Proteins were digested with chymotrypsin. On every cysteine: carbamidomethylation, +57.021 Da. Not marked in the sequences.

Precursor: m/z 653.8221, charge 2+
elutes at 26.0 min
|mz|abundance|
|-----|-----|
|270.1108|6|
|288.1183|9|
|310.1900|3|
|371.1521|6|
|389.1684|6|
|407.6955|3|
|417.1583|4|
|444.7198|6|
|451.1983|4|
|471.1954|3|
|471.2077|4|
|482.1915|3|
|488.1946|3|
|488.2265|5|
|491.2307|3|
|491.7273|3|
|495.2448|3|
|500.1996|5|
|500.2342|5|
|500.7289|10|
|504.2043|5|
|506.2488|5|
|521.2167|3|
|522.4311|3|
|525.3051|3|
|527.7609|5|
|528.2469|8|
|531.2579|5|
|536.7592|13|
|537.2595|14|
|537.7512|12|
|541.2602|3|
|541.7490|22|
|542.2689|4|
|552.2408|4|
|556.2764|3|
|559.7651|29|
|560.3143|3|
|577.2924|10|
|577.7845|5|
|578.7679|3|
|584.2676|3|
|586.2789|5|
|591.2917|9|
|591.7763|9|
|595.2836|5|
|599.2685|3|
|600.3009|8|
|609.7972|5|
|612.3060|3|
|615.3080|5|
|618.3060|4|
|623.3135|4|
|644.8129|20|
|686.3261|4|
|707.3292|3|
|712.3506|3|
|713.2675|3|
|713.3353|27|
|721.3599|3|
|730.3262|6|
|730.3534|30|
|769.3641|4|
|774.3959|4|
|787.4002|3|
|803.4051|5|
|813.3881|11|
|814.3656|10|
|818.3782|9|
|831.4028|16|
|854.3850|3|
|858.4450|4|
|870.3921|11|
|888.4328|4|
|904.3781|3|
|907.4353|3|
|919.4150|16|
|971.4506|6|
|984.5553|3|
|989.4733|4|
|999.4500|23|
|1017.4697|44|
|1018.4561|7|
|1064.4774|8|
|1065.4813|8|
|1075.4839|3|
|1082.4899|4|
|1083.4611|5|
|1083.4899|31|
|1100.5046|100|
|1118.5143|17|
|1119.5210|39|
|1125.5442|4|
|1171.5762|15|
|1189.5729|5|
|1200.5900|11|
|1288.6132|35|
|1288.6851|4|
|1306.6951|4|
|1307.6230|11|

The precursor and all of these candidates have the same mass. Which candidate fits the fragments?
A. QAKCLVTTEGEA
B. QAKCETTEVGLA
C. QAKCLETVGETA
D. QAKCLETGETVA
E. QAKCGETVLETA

Choice D, QAKCLETGETVA. Matched b and y ions stand at 1 for A, 1 for B, 4 for C, 9 for D and 1 for E.

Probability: 99%
Explained peaks: {"int(ETG-H2O)": 270.1108, "int(ETG)": 288.1183, "b3-H2O": 310.1900, "int(TGET)": 389.1684, "b7-NH3^2": 407.6955, "b8^2": 444.7198, "b4-NH3": 471.2077, "b4": 488.2265, "b9-H2O^2": 500.2342, "b9-NH3^2": 500.7289, "int(KCLE)": 531.2579, "b10^2": 559.7651, "y6": 577.2924, "b11-H2O^2": 600.3009, "prec-H2O^2": 644.8129, "b6-H2O": 712.3506, "b6-NH3": 713.3353, "b6": 730.3534, "a7": 803.4051, "b7-H2O": 813.3881, "b7-NH3": 814.3656, "b7": 831.4028, "b8": 888.4328, "a9": 989.4733, "b9-H2O": 999.4500, "b9": 1017.4697, "b10-H2O": 1100.5046, "b10": 1118.5143}